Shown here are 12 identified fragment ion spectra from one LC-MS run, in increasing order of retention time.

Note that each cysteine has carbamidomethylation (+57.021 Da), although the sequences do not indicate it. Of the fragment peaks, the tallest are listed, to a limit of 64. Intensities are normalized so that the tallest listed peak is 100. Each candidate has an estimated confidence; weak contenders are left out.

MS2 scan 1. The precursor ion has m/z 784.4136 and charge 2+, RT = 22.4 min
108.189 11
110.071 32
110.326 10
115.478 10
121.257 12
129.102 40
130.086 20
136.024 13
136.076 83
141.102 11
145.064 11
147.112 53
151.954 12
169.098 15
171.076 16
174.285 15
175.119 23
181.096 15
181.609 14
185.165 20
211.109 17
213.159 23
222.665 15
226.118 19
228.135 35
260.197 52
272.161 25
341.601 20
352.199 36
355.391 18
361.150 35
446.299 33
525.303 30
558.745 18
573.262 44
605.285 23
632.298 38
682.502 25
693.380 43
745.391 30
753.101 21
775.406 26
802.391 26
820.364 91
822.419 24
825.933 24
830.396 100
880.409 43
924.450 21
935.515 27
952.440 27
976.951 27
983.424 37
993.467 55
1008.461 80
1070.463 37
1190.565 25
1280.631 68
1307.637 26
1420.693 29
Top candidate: RTAEDGTVYQSVLK isolated at M+1
Assignment confidence: fairly confident, 90%
Interpreted peaks: 147.112 is y1 | 260.197 is y2 | 446.299 is y4 | 573.262 is b5 | 830.396 is b8 | 993.467 is b9 | 1307.637 is b12 | 1420.693 is b13 | 129.102 is y1-H2O | 130.086 is y1-NH3 | 1190.565 is b11-H2O | 775.406 is prec-NH3^2+ | 136.076 is imm. Y

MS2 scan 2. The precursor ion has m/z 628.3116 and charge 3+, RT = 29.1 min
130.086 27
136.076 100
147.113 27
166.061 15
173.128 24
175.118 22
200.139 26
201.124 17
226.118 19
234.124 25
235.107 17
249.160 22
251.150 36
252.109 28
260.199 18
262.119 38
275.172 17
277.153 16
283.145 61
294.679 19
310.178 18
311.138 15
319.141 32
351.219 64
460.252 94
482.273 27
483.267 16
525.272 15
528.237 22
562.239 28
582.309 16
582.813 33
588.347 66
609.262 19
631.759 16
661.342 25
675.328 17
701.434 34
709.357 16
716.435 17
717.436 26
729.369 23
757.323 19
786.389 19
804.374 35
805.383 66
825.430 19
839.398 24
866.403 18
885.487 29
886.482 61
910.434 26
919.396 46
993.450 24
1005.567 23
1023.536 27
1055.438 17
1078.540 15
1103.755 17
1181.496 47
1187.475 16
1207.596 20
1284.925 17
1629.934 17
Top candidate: FYNHLEDFDIKGQQK isolated at M+1
Assignment confidence: confident, 99%
Interpreted peaks: 147.113 is y1 | 275.172 is y2 | 460.252 is y4 | 588.347 is y5 | 294.679 is y5^2+ | 701.434 is y6 | 351.219 is y6^2+ | 482.273 is y8^2+ | 1078.540 is y9 | 1207.596 is y10 | 729.369 is y12^2+ | 786.389 is y13^2+ | 311.138 is b2 | 562.239 is b4 | 675.328 is b5 | 804.374 is b6 | 919.396 is b7 | 1181.496 is b9 | 130.086 is y1-NH3 | 283.145 is a2 | 251.150 is internal HL | 252.109 is internal NH | 136.076 is imm. Y | 805.383 is b6 iso1

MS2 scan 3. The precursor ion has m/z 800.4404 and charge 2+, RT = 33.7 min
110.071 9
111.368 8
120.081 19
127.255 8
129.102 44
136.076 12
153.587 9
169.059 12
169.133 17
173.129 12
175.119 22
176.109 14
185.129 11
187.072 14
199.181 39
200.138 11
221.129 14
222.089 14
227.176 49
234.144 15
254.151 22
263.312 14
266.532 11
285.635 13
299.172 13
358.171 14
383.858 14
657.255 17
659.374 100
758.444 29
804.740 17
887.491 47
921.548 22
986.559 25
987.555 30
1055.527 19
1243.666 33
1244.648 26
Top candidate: LLEGAEVEVPVGATSK isolated at M+1
Assignment confidence: fairly confident, 90%
Interpreted peaks: 234.144 is y2 | 659.374 is y7 | 758.444 is y8 | 887.491 is y9 | 986.559 is y10 | 1243.666 is y13 | 227.176 is b2 | 129.102 is y1-H2O | 199.181 is a2 | 187.072 is internal EG | 254.151 is internal PVG | 987.555 is y10 iso1

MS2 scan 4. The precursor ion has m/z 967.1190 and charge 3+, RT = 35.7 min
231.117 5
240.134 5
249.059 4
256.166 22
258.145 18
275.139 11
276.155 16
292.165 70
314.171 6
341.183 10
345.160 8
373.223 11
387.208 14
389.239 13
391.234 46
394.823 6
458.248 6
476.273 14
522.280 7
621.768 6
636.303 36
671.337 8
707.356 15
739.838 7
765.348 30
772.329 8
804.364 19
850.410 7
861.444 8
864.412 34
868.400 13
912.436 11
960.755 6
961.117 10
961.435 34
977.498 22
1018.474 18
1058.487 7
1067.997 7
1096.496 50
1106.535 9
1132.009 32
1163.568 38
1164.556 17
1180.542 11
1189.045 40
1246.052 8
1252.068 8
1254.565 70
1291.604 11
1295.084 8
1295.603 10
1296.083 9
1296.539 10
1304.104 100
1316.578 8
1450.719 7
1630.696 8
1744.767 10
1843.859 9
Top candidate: YKVMNAPERMEEEQGEIVECSIEK isolated at M+1
Assignment confidence: confident, 99%
Interpreted peaks: 276.155 is y2 | 389.239 is y3 | 476.273 is y4 | 636.303 is y5 | 765.348 is y6 | 864.412 is y7 | 977.498 is y8 | 1106.535 is y9 | 1163.568 is y10 | 1291.604 is y11 | 1096.496 is y18^2+ | 1189.045 is y20^2+ | 1254.565 is y21^2+ | 1304.104 is y22^2+ | 292.165 is b2 | 391.234 is b3 | 522.280 is b4 | 707.356 is b6 | 739.838 is b12^2+ | 804.364 is b13^2+ | 868.400 is b14^2+ | 961.435 is b16^2+ | 1132.009 is b19^2+ | 258.145 is y2-H2O | 1180.542 is y20-NH3^2+ | 1246.052 is y21-NH3^2+ | 1295.084 is y22-H2O^2+ | 275.139 is b2-NH3 | 373.223 is b3-H2O | 1058.487 is b18-H2O^2+ | 961.117 is prec-NH3^3+ | 231.117 is internal VM | 345.160 is internal VMN | 772.329 is internal PERMEE

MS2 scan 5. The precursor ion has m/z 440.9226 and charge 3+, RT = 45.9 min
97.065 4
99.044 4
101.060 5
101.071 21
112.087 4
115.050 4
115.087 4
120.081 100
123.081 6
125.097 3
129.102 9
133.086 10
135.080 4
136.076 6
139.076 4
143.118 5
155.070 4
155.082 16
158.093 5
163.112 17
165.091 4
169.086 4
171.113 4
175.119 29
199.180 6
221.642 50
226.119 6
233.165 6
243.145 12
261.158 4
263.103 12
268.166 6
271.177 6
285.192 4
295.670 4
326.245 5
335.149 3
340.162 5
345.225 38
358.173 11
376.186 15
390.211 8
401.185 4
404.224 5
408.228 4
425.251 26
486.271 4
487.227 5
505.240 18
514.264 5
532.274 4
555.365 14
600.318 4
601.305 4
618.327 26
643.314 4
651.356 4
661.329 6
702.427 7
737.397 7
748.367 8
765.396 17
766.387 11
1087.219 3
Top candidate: NKDFLFLPGIR isolated at M+1
Assignment confidence: confident, 99%
Interpreted peaks: 175.119 is y1 | 345.225 is y3 | 221.642 is y4^2+ | 555.365 is y5 | 702.427 is y6 | 243.145 is b2 | 358.173 is b3 | 505.240 is b4 | 618.327 is b5 | 765.396 is b6 | 158.093 is y1-NH3 | 271.177 is y2-NH3 | 425.251 is y4-NH3 | 226.119 is b2-NH3 | 340.162 is b3-H2O | 487.227 is b4-H2O | 600.318 is b5-H2O | 601.305 is b5-NH3 | 748.367 is b6-NH3 | 737.397 is a6 | 143.118 is internal GI-CO | 155.082 is internal PG | 171.113 is internal GI | 233.165 is internal FL-CO | 261.158 is internal FL | 263.103 is internal DF | 268.166 is internal LPG | 376.186 is internal DFL | 408.228 is internal FLF | 112.087 is imm. R-NH3 | 120.081 is imm. F

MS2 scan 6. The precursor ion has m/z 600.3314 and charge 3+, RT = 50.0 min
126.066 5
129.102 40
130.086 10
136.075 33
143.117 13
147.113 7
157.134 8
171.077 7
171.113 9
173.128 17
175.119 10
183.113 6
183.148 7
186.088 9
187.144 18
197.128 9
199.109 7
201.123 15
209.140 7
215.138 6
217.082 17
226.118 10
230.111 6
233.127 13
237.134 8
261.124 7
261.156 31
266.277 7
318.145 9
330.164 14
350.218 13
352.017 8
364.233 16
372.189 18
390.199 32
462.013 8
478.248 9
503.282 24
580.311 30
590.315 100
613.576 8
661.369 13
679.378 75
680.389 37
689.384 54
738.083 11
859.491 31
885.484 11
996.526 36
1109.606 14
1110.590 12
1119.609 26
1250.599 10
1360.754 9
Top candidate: TDLIHVPYGLVSLEGGK isolated at M+1
Assignment confidence: confident, 99%
Interpreted peaks: 147.113 is y1 | 261.156 is y3 | 390.199 is y4 | 503.282 is y5 | 590.315 is y6 | 689.384 is y7 | 859.491 is y9 | 1119.609 is y11 | 217.082 is b2 | 330.164 is b3 | 580.311 is b5 | 679.378 is b6 | 996.526 is b9 | 1109.606 is b10 | 129.102 is y1-H2O | 130.086 is y1-NH3 | 372.189 is y4-H2O | 661.369 is b6-H2O | 143.117 is internal GL-CO | 171.113 is internal GL | 173.128 is internal SL-CO | 183.113 is internal SL-H2O | 197.128 is internal VP | 201.123 is internal SL | 209.140 is internal HV-CO | 233.127 is internal PY-CO | 237.134 is internal HV | 261.124 is internal PY | 318.145 is internal PYG | 350.218 is internal IHV | 364.233 is internal LIH | 136.075 is imm. Y

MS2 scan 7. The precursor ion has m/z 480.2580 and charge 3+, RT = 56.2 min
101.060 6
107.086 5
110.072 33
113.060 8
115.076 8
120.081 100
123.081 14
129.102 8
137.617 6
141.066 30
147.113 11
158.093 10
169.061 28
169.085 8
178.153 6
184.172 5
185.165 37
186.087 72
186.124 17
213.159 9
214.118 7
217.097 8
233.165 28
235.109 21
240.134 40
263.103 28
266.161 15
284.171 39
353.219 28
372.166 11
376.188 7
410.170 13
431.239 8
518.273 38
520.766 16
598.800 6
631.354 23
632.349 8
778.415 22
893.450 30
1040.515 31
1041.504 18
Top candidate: ANVIFDFISFHK isolated at M+1
Assignment confidence: confident, 99%
Interpreted peaks: 147.113 is y1 | 284.171 is y2 | 431.239 is y3 | 518.273 is y4 | 631.354 is y5 | 778.415 is y6 | 893.450 is y7 | 1040.515 is y8 | 520.766 is y8^2+ | 186.087 is b2 | 129.102 is y1-H2O | 266.161 is y2-H2O | 169.061 is b2-NH3 | 158.093 is a2 | 185.165 is internal VI-CO | 186.124 is internal NV-CO | 213.159 is internal VI | 214.118 is internal NV | 217.097 is internal SF-H2O | 235.109 is internal SF | 263.103 is internal FD | 372.166 is internal SFH | 376.188 is internal IFD | 410.170 is internal FDF | 110.072 is imm. H | 120.081 is imm. F

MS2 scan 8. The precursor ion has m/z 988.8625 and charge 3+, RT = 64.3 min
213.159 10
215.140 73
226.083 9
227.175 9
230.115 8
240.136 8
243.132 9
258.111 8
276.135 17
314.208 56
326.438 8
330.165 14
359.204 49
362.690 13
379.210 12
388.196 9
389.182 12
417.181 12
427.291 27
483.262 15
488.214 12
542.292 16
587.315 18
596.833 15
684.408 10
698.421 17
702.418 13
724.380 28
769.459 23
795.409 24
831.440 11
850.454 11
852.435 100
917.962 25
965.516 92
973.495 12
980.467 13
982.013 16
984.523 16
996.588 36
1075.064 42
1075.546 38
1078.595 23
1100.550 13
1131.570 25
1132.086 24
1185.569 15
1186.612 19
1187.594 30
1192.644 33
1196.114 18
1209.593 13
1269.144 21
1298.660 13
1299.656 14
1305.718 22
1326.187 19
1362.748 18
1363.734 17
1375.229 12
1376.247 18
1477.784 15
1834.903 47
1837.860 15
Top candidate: TIVLFQIGEKPMEDGLNILGAHIDSPR isolated at M+1
Assignment confidence: confident, 99%
Interpreted peaks: 359.204 is y3 | 587.315 is y5 | 724.380 is y6 | 362.690 is y6^2+ | 795.409 is y7 | 852.435 is y8 | 965.516 is y9 | 483.262 is y9^2+ | 1078.595 is y10 | 1192.644 is y11 | 596.833 is y11^2+ | 1305.718 is y12 | 1362.748 is y13 | 1477.784 is y14 | 1834.903 is y17 | 917.962 is y17^2+ | 982.013 is y18^2+ | 1131.570 is y21^2+ | 1269.144 is y23^2+ | 1375.229 is y25^2+ | 215.140 is b2 | 314.208 is b3 | 427.291 is b4 | 702.418 is b6 | 973.495 is y18-NH3^2+ | 1186.612 is y22-H2O^2+ | 684.408 is b6-H2O | 213.159 is internal IV | 227.175 is internal IL | 276.135 is internal FQ | 379.210 is internal LGAH

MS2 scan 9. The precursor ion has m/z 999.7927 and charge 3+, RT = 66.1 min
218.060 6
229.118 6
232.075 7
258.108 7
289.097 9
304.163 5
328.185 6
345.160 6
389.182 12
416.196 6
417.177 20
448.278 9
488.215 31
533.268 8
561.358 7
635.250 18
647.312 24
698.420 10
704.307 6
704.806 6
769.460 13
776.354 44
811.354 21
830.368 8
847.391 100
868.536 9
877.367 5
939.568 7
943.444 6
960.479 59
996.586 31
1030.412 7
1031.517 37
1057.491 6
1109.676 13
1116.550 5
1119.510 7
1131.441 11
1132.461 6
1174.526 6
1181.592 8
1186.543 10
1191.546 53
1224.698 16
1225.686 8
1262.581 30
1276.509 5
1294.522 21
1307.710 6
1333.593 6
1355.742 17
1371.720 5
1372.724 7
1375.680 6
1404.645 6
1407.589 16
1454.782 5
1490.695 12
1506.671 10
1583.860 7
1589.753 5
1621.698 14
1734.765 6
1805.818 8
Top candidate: GCAFEADAHATYIVDLACAIAENTQER isolated at M+1
Assignment confidence: confident, 99%
Interpreted peaks: 304.163 is y2 | 533.268 is y4 | 647.312 is y5 | 776.354 is y6 | 847.391 is y7 | 960.479 is y8 | 1031.517 is y9 | 1191.546 is y10 | 1262.581 is y11 | 1375.680 is y12 | 1490.695 is y13 | 1589.753 is y14 | 218.060 is b2 | 289.097 is b3 | 1030.412 is b10 | 1294.522 is b12 | 1407.589 is b13 | 704.307 is b13^2+ | 1506.671 is b14 | 1621.698 is b15 | 811.354 is b15^2+ | 1734.765 is b16 | 1805.818 is b17 | 830.368 is y7-NH3 | 943.444 is y8-NH3 | 1174.526 is y10-NH3 | 1276.509 is b12-H2O | 229.118 is internal DL | 232.075 is internal CA | 258.108 is internal QE | 328.185 is internal IVD | 345.160 is internal LAC | 416.196 is internal LACA | 704.806 is b13^2+ iso1

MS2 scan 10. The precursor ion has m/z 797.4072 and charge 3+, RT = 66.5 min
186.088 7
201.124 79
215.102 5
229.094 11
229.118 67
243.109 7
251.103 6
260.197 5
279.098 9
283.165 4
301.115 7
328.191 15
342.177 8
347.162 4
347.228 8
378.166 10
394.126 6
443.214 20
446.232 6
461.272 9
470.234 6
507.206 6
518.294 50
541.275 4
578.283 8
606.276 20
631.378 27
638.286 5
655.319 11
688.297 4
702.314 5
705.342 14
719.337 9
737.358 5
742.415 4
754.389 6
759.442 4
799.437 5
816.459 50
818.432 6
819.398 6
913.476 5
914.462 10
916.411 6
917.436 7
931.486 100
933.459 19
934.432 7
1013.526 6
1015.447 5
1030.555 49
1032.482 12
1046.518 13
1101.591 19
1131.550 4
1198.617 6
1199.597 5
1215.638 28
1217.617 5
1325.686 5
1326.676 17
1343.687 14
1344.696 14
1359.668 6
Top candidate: DLVDYVNNIQNAVN(deam)GQIGNSLK isolated at M+1
Assignment confidence: fairly confident, 90%
Interpreted peaks: 260.197 is y2 | 347.228 is y3 | 461.272 is y4 | 518.294 is y5 | 631.378 is y6 | 759.442 is y7 | 816.459 is y8 | 931.486 is y9 | 1030.555 is y10 | 1101.591 is y11 | 1215.638 is y12 | 1343.687 is y13 | 229.118 is b2 | 328.191 is b3 | 443.214 is b4 | 606.276 is b5 | 705.342 is b6 | 819.398 is b7 | 1046.518 is b9 | 1359.668 is b12 | 742.415 is y7-NH3 | 799.437 is y8-NH3 | 913.476 is y9-H2O | 914.462 is y9-NH3 | 1013.526 is y10-NH3 | 1198.617 is y12-NH3 | 1325.686 is y13-H2O | 1326.676 is y13-NH3 | 916.411 is b8-NH3 | 201.124 is a2 | 578.283 is a5 | 186.088 is internal NA | 215.102 is internal VD | 229.094 is internal NN | 243.109 is internal QN | 251.103 is internal DY-CO | 279.098 is internal DY | 301.115 is internal N(deam)GQ | 342.177 is internal NNI | 378.166 is internal VDY | 470.234 is internal NNIQ | 1344.696 is y13 iso1

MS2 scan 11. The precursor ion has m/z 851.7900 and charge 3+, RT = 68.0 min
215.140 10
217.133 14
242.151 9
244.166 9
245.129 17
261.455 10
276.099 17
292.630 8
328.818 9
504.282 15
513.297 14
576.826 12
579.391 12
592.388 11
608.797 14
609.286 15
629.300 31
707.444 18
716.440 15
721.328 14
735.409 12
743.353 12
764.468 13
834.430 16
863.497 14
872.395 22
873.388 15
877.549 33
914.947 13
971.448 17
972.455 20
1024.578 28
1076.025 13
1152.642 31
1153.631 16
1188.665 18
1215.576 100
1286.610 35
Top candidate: LPGVLVQGLM(ox)QIAPFVENPENNR isolated at M+2
Assignment confidence: confident, 98%
Interpreted peaks: 629.300 is y5 | 743.353 is y6 | 872.395 is y7 | 971.448 is y8 | 1215.576 is y10 | 1286.610 is y11 | 579.391 is b6 | 707.444 is b7 | 764.468 is b8 | 877.549 is b9 | 1024.578 is b10 | 1152.642 is b11 | 217.133 is internal PF-CO | 242.151 is internal QI | 245.129 is internal PF | 276.099 is internal M(ox)Q | 972.455 is y8 iso1

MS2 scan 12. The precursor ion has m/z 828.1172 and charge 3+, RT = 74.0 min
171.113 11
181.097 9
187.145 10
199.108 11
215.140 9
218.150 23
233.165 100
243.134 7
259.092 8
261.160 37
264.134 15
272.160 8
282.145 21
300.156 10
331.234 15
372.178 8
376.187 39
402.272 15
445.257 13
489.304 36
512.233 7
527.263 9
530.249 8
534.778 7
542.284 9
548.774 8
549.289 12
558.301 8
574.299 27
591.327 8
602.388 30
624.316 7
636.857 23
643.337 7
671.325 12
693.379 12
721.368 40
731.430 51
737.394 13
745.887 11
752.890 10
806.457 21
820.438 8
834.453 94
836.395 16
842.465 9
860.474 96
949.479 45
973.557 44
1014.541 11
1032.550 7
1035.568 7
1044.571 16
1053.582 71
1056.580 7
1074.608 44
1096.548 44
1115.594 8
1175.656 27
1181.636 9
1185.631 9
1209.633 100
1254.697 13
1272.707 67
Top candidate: FLDPPLHEFLPTTLEEISALAK isolated at M+1
Assignment confidence: confident, 99%
Interpreted peaks: 218.150 is y2 | 331.234 is y3 | 402.272 is y4 | 489.304 is y5 | 602.388 is y6 | 731.430 is y7 | 860.474 is y8 | 973.557 is y9 | 1074.608 is y10 | 1175.656 is y11 | 1272.707 is y12 | 636.857 is y12^2+ | 1053.582 is y19^2+ | 261.160 is b2 | 376.187 is b3 | 820.438 is b7 | 949.479 is b8 | 1096.548 is b9 | 548.774 is b9^2+ | 1209.633 is b10 | 842.465 is y8-H2O | 1254.697 is y12-H2O | 1044.571 is y19-H2O^2+ | 745.887 is b13-H2O^2+ | 233.165 is a2 | 1181.636 is a10 | 171.113 is internal PT-CO | 181.097 is internal PT-H2O | 187.145 is internal TL-CO | 199.108 is internal PT | 215.140 is internal TL | 243.134 is internal LE | 259.092 is internal EE | 272.160 is internal ISA | 282.145 is internal PTT-H2O | 300.156 is internal PTT | 372.178 is internal LEE | 445.257 is internal PPLH | 527.263 is internal LHEF | 542.284 is internal PTTLE | 574.299 is internal PPLHE | 624.316 is internal PLHEF | 671.325 is internal PTTLEE | 721.368 is internal PPLHEF | 737.394 is internal PLHEFL

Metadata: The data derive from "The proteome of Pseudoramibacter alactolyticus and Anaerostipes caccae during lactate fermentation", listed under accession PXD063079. Species listed for the study: Anaerostipes caccae and Pseudoramibacter alactolyticus. Experimental condition: material: cells; time: mid-exponential phase. The protease used was trypsin. MS/MS on Q Exactive, fragmentation by HCD.